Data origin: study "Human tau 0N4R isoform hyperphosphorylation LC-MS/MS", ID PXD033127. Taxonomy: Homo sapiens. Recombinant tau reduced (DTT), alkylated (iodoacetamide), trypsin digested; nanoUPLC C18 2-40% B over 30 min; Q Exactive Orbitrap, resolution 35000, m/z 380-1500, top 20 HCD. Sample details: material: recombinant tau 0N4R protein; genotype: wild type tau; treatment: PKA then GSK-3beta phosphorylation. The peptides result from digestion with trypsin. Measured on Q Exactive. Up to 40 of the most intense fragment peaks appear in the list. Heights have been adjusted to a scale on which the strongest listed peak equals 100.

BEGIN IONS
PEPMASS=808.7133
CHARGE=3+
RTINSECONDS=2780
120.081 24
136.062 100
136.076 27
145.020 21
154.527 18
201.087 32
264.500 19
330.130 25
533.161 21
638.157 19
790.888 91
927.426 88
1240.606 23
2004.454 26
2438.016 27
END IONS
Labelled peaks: y15++ 790.888, y18++ +GDT 927.426, b2 +AE 201.087, b3 +E 330.130
Possible identities: {"AEEAGIGDTPSLEDEAAGHVTQAR": "60%", "other": "40%"}
Neutral mass: 2423.118 Da